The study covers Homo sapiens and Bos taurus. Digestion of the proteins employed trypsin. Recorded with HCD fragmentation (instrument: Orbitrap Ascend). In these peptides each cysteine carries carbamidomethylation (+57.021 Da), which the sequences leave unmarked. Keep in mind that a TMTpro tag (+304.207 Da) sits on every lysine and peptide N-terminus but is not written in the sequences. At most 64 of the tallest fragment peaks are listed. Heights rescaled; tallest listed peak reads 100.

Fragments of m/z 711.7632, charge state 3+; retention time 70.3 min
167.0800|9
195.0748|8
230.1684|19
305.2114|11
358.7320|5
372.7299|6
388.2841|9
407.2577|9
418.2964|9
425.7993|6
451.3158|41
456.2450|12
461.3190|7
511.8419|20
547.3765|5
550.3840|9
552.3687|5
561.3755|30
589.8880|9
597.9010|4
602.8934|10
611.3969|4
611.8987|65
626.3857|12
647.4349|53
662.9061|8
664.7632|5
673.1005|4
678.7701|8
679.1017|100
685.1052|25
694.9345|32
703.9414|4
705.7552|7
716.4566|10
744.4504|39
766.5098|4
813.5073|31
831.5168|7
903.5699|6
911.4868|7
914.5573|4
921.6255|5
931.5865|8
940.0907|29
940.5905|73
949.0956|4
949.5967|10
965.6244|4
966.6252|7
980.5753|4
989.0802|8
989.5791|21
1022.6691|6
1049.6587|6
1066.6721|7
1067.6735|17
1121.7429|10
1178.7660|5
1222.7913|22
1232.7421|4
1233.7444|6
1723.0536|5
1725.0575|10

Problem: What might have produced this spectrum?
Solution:
  LKATVTPS(ph)PVK (high, 99%)

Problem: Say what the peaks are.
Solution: y1+ (451.3158), y2+ (550.3840), y3+ (647.4349), y5+ (911.4868), y5++ (456.2450), b1+ (418.2964), b2++ (425.7993), b3+ (921.6255), b3++ (461.3190), b4+ (1022.6691), b4++ (511.8419), b5+ (1121.7429), b5++ (561.3755), b6+ (1222.7913), b6++ (611.8987), y4-H3PO4+ (716.4566), y4-H3PO4++ (358.7320), y5-H3PO4+ (813.5073), y5-H3PO4++ (407.2577), y6-H3PO4+ (914.5573), b5-H2O++ (552.3687), b6-H2O++ (602.8934), b8-H3PO4++ (694.9345), prec-H3PO4+++ (679.1017), prec-H2O+++ (705.7552), tag ion (305.2114)

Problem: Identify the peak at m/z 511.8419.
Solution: The peak at m/z 511.8419 is assigned to b4++, which represents the first 4 residues (LKAT), charge 2+.

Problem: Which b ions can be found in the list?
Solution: b1, b2, b3, b4, b5 and b6.

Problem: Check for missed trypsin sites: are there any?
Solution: 1, located after K2.

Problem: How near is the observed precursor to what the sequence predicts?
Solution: Theoretical m/z 711.7670; mass error -5.3 ppm.